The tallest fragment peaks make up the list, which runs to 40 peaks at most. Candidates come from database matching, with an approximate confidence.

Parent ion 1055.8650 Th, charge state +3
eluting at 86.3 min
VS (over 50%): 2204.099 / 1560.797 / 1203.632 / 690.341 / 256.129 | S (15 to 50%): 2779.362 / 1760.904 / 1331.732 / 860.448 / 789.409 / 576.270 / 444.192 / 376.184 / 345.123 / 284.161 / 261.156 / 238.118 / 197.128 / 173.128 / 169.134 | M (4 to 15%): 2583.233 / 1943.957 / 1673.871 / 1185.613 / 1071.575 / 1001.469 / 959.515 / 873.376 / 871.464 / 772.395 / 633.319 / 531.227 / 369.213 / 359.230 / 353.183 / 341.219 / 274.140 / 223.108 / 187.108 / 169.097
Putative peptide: VSSIPVSYEPSC[+57.0215]VSIGGDKPFVAVGGTVDNK (confidence 99%)
Modified residues: carbamidomethylation on C12
Monoisotopic mass: 3164.5700 Da
Precursor error: +1.0 ppm
Cleavages seen: 17 of 30
Neutral mass: 3164.573 Da
Residues the ladder does not order: V1-S2, P5-V6, S7-E9, P10-V13, G16-D18, P20-F21, G26-V28, N30-K31
Peaks accounted for:
169.097 b2-H2O
169.134 int(PV-CO)
187.108 b2
197.128 int(PV)
256.129 b3-H2O
261.156 y2
274.140 b3
284.161 int(PVS)
345.123 int(PSC[+57.0215])
369.213 b4-H2O
376.184 y3
444.192 int(PSC[+57.0215]V)
576.270 int(PVSYE)
633.319 y6
690.341 y7
789.409 y8
860.448 y9
959.515 y10
1203.632 y12
1331.732 y13
1560.797 y16
1673.871 y17
1760.904 y18
2204.099 y22
2583.233 y25
2779.362 y27

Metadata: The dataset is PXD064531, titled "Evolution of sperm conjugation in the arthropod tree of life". Sample conditions: organism: Cuerna striata; material: spermatostyles (pooled from several males); extract: SDS-PAGE gel slice, in-gel tryptic digest; fraction: gel slice 3. The peptides result from digestion with trypsin. Tandem mass spectra were obtained on Orbitrap Fusion Lumos.